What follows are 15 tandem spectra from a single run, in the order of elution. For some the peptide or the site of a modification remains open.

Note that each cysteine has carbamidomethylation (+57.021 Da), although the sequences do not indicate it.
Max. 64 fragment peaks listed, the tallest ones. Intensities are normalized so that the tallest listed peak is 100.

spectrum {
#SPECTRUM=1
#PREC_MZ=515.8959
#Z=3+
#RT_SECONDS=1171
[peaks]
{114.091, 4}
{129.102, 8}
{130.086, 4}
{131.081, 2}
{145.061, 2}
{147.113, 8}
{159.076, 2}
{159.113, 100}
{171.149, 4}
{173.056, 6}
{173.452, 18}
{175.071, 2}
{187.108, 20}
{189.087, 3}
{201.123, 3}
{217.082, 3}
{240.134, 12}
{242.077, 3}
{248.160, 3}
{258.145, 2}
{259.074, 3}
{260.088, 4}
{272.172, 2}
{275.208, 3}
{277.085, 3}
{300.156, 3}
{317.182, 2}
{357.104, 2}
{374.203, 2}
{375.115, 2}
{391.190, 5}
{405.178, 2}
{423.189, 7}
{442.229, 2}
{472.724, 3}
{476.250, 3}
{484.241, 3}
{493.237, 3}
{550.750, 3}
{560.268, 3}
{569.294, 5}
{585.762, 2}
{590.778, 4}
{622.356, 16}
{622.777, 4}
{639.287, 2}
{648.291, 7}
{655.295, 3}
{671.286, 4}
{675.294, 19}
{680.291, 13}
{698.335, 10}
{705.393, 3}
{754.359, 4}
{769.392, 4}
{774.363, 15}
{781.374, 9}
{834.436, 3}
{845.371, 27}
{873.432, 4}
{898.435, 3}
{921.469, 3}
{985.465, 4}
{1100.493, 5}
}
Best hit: no peptide assigned
Measured neutral mass: 1544.666 Da

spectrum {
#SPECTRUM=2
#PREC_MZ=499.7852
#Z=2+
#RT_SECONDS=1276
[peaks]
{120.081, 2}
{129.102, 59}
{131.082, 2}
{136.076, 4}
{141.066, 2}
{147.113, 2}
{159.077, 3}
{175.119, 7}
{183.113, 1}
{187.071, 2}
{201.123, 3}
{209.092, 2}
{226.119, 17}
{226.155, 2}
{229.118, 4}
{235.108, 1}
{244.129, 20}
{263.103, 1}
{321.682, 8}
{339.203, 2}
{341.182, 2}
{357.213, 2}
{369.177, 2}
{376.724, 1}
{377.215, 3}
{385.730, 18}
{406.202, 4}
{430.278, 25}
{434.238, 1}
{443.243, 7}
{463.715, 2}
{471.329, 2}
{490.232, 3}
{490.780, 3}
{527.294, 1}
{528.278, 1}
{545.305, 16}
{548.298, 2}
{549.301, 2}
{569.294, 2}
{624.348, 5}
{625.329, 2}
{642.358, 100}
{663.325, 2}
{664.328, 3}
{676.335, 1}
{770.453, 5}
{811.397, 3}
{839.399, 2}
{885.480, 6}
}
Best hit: unidentified
Measured neutral mass: 997.556 Da

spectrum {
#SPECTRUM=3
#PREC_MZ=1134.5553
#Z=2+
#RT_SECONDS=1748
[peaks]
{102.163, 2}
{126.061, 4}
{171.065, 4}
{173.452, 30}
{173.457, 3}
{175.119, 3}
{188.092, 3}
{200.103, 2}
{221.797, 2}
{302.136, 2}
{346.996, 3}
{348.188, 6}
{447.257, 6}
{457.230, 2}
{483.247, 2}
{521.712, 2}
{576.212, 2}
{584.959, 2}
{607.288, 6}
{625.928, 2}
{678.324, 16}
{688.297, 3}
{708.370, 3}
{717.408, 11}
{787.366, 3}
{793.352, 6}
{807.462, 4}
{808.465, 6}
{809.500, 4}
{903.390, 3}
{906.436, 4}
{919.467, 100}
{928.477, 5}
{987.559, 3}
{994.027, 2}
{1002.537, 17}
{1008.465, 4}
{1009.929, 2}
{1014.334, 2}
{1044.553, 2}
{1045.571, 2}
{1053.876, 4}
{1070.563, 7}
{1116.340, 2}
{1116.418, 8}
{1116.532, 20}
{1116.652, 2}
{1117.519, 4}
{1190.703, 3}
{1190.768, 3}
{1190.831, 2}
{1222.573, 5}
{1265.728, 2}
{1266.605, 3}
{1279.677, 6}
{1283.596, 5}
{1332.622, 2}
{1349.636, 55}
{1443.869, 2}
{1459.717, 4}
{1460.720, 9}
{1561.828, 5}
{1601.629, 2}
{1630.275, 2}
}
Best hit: none found
Measured neutral mass: 2267.096 Da

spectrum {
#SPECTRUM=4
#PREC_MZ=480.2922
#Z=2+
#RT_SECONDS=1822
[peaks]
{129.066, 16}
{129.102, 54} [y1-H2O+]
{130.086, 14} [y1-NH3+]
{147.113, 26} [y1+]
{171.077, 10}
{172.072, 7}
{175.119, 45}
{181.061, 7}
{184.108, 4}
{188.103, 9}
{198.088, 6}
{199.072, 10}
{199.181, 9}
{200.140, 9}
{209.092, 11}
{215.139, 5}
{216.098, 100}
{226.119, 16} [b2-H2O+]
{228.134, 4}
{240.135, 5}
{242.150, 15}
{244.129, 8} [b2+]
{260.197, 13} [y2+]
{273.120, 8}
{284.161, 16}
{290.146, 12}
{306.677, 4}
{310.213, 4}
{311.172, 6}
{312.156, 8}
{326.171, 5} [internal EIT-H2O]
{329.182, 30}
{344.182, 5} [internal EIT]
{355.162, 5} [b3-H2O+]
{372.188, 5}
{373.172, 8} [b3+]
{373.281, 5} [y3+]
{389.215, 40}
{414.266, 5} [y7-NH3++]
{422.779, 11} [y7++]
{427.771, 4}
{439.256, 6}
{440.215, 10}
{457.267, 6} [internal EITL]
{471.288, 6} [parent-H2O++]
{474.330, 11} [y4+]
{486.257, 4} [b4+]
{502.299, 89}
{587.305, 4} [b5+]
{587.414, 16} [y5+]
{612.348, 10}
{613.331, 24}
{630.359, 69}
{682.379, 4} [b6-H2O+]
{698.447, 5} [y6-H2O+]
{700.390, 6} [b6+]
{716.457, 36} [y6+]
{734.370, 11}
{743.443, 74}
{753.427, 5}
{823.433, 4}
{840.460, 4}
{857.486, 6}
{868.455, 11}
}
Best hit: DKEITLLK, probable, 90%
Modifications: none | Formula: C43H78N10O14 | Calculated mass: 958.5699 Da | Precursor mass error: -0.1 ppm | Measured neutral mass: 958.570 Da
Probably mixed in: TNLQIVDR, 2+, precursor 479.77. Ions: y1+ 175.119, b2+ 216.098, y2+ 290.146, b3+ 329.182, y3+ 389.215, y4+ 502.299, y5+ 630.359, y6+ 743.443, y7+ 857.486

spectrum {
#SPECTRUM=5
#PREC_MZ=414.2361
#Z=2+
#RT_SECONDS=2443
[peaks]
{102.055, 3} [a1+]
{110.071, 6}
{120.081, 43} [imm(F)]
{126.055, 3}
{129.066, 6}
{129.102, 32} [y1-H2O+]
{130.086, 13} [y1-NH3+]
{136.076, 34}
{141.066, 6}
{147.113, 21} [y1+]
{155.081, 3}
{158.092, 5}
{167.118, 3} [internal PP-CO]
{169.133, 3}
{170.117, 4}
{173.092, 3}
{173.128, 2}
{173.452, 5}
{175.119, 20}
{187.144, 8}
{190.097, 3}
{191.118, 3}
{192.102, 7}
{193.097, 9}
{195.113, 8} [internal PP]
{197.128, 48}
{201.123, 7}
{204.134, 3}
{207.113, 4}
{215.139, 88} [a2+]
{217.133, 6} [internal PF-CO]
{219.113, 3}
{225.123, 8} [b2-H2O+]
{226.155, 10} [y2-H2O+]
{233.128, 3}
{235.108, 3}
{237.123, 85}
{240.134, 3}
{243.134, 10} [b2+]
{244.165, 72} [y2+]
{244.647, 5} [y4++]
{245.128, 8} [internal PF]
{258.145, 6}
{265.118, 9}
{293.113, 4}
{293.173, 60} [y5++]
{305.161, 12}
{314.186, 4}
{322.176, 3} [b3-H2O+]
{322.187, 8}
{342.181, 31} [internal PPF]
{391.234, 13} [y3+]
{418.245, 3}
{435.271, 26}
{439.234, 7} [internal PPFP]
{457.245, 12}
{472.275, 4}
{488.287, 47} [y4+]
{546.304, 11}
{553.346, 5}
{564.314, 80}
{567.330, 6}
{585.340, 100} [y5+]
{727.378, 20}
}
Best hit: ELPPFPK, probable, 90%
Modifications: none | Formula: C41H62N8O10 | Calculated mass: 826.4589 Da | Precursor mass error: -1.5 ppm | Measured neutral mass: 826.458 Da

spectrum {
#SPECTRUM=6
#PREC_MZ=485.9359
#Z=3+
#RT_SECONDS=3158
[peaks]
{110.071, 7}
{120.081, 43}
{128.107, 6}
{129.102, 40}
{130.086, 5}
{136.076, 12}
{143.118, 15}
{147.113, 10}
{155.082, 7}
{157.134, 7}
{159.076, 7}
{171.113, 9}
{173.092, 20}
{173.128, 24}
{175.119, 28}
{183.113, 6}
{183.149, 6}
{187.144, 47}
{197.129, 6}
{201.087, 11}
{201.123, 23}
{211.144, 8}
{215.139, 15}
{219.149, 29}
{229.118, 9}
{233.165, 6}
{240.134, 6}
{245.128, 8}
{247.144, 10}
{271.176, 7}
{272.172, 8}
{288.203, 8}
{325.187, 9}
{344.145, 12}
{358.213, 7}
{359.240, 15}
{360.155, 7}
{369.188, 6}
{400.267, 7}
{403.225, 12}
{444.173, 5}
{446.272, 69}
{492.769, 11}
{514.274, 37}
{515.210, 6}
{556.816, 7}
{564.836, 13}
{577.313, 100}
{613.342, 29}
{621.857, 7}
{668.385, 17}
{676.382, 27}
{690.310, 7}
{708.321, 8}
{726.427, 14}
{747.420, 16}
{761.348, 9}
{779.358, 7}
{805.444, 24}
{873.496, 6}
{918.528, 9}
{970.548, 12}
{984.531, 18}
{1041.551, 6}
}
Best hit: unassigned
Measured neutral mass: 1454.786 Da
Some peaks fit a peptide that may have been co-isolated: FVSSGTEAVMSAIR, 3+, precursor 485.58. Ions: y1+ 175.119, b2+ 247.144, y2+ 288.203, y3+ 359.240, y4+ 446.272, y5+ 577.313, y6+ 676.382, b7+ 708.321, y7+ 747.420, b8+ 779.358

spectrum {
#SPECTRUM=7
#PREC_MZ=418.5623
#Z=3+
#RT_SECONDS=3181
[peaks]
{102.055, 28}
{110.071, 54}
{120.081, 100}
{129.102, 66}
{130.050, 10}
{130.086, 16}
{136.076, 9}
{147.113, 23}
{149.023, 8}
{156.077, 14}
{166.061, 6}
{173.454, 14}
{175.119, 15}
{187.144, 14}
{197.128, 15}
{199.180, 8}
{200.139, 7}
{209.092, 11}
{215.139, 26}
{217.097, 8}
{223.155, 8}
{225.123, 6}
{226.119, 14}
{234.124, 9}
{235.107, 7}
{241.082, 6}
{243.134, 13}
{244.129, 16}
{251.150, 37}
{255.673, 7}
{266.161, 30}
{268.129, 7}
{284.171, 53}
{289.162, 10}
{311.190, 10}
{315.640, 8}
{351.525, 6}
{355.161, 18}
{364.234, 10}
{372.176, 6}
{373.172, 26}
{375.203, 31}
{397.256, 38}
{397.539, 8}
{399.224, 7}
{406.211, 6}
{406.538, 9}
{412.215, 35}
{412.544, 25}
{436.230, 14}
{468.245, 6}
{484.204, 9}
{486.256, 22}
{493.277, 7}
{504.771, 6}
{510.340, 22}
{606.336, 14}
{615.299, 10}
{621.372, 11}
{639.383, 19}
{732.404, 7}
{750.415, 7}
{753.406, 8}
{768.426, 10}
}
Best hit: no confident match
Measured neutral mass: 1252.665 Da

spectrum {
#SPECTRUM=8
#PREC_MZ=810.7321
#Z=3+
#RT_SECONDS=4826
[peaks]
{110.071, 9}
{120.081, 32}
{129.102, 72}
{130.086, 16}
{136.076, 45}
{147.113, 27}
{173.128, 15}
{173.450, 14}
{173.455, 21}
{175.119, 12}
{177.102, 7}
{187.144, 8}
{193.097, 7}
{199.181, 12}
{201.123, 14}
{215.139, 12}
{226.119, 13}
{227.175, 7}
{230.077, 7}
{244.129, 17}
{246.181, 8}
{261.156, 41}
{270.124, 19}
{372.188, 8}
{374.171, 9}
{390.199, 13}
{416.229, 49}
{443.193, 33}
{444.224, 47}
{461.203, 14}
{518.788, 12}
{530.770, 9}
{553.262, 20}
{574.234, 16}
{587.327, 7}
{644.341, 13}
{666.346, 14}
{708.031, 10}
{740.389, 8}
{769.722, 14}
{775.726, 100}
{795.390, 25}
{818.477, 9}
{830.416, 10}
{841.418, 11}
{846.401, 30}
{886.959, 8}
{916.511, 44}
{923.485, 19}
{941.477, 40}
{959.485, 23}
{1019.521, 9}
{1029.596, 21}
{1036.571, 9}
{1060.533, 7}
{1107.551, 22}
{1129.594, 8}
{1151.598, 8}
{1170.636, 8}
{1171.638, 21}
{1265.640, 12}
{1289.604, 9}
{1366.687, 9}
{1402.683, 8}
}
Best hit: not identified
Measured neutral mass: 2429.174 Da

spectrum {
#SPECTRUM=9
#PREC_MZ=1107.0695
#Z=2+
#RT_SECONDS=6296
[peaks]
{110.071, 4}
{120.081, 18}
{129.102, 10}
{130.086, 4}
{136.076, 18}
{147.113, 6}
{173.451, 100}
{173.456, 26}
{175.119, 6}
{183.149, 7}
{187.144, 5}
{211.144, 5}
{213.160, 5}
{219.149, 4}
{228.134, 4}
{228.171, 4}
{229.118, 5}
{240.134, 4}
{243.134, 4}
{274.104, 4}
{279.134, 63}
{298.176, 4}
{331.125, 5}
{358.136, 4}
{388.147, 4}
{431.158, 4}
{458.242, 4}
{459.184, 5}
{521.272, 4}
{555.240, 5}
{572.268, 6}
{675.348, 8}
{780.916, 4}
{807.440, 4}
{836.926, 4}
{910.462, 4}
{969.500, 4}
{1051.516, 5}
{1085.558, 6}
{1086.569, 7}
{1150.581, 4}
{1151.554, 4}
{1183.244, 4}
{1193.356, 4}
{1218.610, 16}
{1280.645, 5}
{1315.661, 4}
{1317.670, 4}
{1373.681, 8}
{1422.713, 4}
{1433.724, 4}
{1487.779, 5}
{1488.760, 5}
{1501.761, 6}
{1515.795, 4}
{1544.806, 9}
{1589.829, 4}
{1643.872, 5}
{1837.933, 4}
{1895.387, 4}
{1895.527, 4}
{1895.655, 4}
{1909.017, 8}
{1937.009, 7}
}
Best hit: no peptide assigned
Measured neutral mass: 2212.124 Da

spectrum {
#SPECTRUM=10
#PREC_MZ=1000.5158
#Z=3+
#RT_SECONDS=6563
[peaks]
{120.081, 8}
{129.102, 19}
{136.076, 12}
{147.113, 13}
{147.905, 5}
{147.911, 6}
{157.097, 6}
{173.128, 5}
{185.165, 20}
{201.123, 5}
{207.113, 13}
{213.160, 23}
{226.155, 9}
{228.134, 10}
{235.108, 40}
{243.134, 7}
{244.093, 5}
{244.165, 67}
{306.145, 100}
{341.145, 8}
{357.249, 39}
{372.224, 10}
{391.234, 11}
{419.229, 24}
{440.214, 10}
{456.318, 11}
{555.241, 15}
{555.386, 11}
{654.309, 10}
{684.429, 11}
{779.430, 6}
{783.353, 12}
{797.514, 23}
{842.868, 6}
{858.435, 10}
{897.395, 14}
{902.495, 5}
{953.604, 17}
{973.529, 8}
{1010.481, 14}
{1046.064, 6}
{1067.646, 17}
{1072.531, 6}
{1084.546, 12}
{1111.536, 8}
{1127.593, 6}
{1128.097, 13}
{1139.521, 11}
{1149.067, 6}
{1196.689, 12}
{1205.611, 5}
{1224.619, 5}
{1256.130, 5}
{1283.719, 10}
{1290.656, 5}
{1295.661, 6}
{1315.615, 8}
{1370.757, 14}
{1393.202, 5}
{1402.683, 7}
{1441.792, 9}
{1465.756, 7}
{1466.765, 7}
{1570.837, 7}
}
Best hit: no reliable match
Measured neutral mass: 2998.526 Da
Some peaks fit a peptide that may have been co-isolated: SFALPENVDVENIEASSENGVLEVVLPK, 3+, precursor 1000.18. Ions: y1+ 147.113, b2+ 235.108, y2+ 244.165, b3+ 306.145, y3+ 357.249, b4+ 419.229, y4+ 456.318, y5+ 555.386, y6+ 684.429, y7+ 797.514, b8+ 858.435, y9+ 953.604, y10+ 1067.646, b10+ 1072.531, y11+ 1196.689, y12+ 1283.719, b12+ 1315.615, y13+ 1370.757, y14+ 1441.792, y15+ 1570.837

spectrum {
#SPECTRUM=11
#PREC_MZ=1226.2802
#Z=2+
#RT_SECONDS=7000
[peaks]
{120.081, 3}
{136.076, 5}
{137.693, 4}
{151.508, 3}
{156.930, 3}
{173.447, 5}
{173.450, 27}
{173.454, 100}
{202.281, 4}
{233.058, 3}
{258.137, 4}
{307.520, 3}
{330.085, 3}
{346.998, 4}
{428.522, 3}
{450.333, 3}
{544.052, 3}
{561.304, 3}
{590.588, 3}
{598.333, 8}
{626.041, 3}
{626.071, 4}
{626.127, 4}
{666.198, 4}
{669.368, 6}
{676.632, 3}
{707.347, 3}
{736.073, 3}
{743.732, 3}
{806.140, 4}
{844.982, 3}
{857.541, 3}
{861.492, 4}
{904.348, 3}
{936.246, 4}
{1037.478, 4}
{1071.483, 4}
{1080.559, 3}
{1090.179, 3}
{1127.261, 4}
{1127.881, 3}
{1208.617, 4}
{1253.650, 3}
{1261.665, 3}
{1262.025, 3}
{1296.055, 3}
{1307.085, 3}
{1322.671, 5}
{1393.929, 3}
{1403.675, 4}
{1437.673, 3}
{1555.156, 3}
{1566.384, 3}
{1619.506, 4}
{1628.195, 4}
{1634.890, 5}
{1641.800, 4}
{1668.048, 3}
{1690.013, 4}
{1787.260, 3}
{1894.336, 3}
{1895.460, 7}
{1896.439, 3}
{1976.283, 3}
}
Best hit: unassigned
Measured neutral mass: 2450.546 Da

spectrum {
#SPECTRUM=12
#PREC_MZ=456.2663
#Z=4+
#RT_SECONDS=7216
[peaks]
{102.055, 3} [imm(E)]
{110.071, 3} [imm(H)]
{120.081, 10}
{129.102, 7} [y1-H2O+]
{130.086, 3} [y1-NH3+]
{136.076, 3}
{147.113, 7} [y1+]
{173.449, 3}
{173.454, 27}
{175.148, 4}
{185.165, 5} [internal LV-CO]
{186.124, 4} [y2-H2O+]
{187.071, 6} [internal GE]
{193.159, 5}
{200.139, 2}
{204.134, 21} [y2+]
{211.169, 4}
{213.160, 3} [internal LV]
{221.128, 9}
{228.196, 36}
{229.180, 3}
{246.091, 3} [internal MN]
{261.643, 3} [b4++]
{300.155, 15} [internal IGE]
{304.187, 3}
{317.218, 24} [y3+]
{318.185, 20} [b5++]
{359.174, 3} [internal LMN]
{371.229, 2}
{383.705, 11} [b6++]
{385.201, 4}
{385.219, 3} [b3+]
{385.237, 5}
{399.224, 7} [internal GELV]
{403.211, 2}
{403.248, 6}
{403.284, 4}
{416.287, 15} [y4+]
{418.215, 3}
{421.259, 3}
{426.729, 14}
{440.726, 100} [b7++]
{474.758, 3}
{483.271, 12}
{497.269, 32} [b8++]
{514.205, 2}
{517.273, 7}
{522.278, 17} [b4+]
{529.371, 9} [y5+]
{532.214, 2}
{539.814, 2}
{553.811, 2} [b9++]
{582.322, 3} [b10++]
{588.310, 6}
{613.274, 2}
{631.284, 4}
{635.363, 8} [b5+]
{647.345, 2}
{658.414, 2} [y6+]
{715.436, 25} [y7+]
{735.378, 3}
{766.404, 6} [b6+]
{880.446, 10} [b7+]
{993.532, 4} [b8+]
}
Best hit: RLDHLMNLIGELVLGK via the M+1 peak, probable, 90%
Modifications: none | Formula: C81H141N23O22S | Calculated mass: 1820.0342 Da | Measured neutral mass: 1821.036 Da (M+1 peak)

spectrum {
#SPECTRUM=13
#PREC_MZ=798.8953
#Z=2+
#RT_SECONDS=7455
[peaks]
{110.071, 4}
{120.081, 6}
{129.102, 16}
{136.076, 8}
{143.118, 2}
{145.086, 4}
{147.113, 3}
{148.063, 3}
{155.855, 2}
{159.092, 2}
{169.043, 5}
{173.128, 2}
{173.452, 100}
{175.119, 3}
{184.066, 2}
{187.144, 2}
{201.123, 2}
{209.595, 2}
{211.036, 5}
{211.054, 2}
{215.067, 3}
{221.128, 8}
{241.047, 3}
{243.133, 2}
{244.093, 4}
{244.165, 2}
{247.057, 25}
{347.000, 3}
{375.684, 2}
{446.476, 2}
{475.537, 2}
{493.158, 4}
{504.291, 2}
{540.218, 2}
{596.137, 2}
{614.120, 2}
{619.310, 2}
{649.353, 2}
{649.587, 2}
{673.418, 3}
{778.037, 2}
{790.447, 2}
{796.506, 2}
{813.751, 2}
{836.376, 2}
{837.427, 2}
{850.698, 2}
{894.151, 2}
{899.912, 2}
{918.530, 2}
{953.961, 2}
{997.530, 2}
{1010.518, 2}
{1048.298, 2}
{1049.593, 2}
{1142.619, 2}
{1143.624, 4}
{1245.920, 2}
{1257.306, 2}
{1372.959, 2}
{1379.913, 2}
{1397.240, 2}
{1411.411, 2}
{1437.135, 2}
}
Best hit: not identified
Measured neutral mass: 1595.776 Da

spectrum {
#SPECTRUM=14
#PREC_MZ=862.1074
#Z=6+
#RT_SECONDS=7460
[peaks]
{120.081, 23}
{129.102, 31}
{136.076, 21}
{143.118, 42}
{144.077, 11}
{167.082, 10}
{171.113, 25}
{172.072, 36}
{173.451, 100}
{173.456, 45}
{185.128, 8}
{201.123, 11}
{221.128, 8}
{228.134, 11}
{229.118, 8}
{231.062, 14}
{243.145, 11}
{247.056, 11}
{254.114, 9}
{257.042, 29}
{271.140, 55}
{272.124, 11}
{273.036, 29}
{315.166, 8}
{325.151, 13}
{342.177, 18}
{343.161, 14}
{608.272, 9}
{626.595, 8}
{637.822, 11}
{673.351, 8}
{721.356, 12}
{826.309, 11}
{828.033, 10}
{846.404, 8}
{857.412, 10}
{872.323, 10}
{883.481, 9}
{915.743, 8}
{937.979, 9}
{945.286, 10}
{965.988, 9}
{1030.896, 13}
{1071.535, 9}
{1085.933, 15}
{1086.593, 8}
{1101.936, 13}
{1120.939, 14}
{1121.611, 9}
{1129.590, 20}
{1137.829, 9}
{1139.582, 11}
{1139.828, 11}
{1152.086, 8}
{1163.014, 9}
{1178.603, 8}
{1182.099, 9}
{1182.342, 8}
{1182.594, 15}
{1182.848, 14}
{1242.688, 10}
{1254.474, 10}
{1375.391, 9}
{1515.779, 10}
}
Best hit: not identified
Measured neutral mass: 5166.601 Da

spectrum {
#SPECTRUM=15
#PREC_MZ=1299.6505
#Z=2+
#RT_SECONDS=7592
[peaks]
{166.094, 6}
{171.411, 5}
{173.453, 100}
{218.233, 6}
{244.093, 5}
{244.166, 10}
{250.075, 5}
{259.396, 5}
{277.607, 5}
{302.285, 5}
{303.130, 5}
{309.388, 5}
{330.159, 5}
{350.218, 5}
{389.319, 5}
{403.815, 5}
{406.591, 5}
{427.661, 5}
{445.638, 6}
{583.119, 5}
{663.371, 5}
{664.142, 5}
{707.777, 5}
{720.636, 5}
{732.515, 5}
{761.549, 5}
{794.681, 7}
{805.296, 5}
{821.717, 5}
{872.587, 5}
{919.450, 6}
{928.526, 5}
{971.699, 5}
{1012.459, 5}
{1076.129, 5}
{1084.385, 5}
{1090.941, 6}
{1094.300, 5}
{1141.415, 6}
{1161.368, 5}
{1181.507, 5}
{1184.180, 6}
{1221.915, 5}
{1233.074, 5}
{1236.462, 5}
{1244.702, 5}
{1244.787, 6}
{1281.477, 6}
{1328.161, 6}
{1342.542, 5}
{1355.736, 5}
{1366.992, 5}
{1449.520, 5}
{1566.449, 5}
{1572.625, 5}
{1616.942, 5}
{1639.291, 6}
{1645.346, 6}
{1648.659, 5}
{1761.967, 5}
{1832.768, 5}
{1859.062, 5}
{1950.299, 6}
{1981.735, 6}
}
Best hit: unidentified
Measured neutral mass: 2597.286 Da

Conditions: Organisms in this study: Sulfurospirillum multivorans and Sulfurospirillum cavolei NBRC 109482. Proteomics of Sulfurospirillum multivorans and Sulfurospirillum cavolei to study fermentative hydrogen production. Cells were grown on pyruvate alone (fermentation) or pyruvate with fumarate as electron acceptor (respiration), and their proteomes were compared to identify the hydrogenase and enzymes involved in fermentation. Proteolytic enzyme: trypsin. The instrument was Orbitrap Fusion, and the fragmentation method was HCD.